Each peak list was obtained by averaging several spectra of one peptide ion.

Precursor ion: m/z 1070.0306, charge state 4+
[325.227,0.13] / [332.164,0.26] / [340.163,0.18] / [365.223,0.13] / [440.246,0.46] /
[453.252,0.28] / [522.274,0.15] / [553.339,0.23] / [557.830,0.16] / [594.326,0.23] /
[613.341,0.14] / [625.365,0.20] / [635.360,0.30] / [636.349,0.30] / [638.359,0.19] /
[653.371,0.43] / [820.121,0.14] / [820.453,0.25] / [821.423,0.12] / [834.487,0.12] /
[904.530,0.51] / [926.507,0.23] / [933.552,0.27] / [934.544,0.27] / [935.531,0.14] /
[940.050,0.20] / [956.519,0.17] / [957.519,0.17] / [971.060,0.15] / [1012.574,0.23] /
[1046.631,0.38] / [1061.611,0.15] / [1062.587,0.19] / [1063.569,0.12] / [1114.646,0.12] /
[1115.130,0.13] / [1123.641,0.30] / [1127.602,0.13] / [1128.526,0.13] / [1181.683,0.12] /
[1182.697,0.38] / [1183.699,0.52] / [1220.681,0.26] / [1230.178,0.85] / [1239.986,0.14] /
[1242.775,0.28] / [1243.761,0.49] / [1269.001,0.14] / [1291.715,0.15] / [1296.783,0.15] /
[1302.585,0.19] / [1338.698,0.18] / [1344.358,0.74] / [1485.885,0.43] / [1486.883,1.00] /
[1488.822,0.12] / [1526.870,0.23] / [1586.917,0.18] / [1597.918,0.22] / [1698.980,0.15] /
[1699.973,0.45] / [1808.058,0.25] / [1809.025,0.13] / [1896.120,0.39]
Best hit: NMPESPEIFEQAMSN[Deamidated]LPDAFSPQLLFLDADRNTLIRR
Certainty: 50%
Alternatives: N[Deamidated]MPESPEIFEQAMSNLPDAFSPQLLFLDADRNTLIRR (5%)
These differ only in where the modification sits.
Matched peaks under the best match: y9++ = 557.830; y21+++ = 820.121; y21+++ M+1 = 820.453; y16++ = 971.060; y9 = 1114.646; y19-NH3++ = 1115.130; y19++ = 1123.641; y21-H2O++ = 1220.681; b11 = 1302.585; y14-NH3 = 1698.980

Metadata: The biological source of the sample is Escherichia coli. Tandem mass spectra were obtained by HCD.